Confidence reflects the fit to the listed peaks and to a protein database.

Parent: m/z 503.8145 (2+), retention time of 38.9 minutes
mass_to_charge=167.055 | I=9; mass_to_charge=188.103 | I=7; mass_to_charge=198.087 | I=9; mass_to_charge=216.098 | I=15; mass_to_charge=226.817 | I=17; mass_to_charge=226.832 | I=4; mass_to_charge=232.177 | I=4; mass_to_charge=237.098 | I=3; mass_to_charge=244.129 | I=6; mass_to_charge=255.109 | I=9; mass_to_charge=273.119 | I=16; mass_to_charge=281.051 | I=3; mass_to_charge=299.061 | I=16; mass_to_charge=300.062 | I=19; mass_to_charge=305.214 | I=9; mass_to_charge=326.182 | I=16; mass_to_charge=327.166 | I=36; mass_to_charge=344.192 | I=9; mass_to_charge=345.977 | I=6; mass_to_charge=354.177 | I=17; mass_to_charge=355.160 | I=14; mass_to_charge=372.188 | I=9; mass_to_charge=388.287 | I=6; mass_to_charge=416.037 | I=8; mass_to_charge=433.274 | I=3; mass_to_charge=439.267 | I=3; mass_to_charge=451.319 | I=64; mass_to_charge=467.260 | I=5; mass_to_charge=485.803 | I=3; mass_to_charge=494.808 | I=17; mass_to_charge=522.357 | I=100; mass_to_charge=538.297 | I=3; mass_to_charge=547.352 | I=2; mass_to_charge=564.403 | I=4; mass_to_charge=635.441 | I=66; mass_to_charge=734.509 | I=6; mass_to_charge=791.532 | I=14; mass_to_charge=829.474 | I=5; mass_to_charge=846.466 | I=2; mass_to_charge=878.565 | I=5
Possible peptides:
1. QSGVLAK[+304.2071] (99%)
Modified residues: a TMTpro tag on K7 | Precursor error: +0.1 ppm | Backbone bonds with an ion: 6 of 6 | Protein: ATP synthase subunit beta (atpD, Q6MGM7) | Location: 201-207 | Species: Bdellovibrio bacteriovorus | Observed mass: 1005.614 Da
Peak labels: y1+ (451.319), y2+ (522.357), y3+ (635.441), y4+ (734.509), y5+ (791.532), y6+ (878.565), b2+ (216.098), b3+ (273.119), b4+ (372.188), b2-H2O+ (198.087), b3-H2O+ (255.109), b4-H2O+ (354.177), b4-NH3+ (355.160), b5-H2O+ (467.260), b6-H2O+ (538.297), a2+ (188.103), a4+ (344.192), p-H2O++ (494.808), int. SGV (244.129), tag ion (305.214)

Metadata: The proteins had been digested by trypsin. Spectrometer: Orbitrap Fusion Lumos.